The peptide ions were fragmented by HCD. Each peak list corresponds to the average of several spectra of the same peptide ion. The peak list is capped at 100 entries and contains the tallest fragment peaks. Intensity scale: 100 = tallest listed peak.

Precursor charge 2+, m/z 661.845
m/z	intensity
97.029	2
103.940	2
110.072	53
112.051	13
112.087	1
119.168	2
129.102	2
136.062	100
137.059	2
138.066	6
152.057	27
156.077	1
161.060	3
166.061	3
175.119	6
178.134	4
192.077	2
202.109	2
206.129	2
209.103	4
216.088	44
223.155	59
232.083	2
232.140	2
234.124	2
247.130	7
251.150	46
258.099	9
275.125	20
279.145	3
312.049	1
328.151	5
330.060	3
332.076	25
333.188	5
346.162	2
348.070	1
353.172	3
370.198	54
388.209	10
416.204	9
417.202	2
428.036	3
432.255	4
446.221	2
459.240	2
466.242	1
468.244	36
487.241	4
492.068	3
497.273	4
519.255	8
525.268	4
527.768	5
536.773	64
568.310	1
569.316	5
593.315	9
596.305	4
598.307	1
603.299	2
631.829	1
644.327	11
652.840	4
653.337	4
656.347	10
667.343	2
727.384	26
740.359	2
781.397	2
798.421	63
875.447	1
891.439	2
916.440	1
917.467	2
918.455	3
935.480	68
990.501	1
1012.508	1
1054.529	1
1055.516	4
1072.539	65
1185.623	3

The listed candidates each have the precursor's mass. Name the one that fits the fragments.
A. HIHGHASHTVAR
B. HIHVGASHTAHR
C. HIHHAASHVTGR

Chosen: C (HIHHAASHVTGR). Matched fragment ions of the b and y series: 11 for A, 9 for B and 22 for C.

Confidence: 0.99
Peaks accounted for: 935.480 is y9, 1072.539 is y10, 536.773 is y10++, 798.421 is y8, 223.155 is a2, 370.198 is b3-H2O, 110.072 is imm(H), 251.150 is b2, 468.244 is y9++, 727.384 is y7, 275.125 is int HH, 656.347 is y6, 388.209 is b3, 593.315 is y11++, 247.130 is int HH-CO, 175.119 is y1, 569.316 is y5, 333.188 is y3, 527.768 is y10-H2O++, 209.103 is int HA, 497.273 is a4, 596.305 is b5, 525.268 is b4, 1055.516 is y10-NH3, 653.337 is p-NH3++, 432.255 is y4, 652.840 is p-H2O++, 918.455 is y9-NH3, 1185.623 is y11, 667.343 is b6, 232.140 is y2, 346.162 is int HHA, 417.202 is int HHAA, 781.397 is y8-NH3, 459.240 is y9-H2O++, 917.467 is y9-H2O, 891.439 is b8, 446.221 is b8++, 112.087 is imm(R-NH3), 1054.529 is y10-H2O, 990.501 is b9, 568.310 is a5